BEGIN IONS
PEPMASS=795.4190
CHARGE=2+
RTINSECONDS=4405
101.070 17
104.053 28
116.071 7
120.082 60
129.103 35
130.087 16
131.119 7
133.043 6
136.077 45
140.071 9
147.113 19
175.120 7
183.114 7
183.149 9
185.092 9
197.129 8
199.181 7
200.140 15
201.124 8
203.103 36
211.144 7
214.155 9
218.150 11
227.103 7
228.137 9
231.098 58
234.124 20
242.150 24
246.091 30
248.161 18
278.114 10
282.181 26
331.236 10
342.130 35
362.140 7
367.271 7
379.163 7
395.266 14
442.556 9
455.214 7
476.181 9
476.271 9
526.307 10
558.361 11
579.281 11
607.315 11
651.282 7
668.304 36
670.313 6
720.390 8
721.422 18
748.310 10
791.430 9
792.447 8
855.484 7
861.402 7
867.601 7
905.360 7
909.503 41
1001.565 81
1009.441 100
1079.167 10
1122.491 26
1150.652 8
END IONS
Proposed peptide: TEMNLPIAIMLDTK
Probability: 99%
Elemental formula: C69H120N16O22S2
Theoretical neutral mass: 1588.8205 Da
Precursor error: +1.9 ppm
Cleavages seen: 10 of 13
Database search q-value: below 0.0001
Protein match: Pyruvate kinase (pyk, A0AAE6M8U2)
Protein positions: 55-68
Measured neutral mass: 1588.823 Da
Peak assignments:
- 147.113: y1
- 248.161: y2
- 476.271: y4
- 607.315: y5
- 720.390: y6
- 791.430: y7
- 1001.565: y9
- 231.098: b2
- 362.140: b3
- 476.181: b4
- 129.103: y1-H2O
- 130.087: y1-NH3
- 668.304: b6-H2O
- 203.103: a2
- 282.181: int. PIA
- 395.266: int. LPIA
- 526.307: int. PIAIM
- 104.053: M immonium
Likely also present: NFKDYPEDILQISTYNLLAK (3+, m/z 795.75): y2 218.150, y3 331.236, y5 558.361, y6 721.422, y8 909.503, y10 1150.652

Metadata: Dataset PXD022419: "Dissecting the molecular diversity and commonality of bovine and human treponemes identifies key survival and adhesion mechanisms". Sample details: material: cell pellet. The peptides result from digestion with trypsin. Note that the instrument was Q Exactive.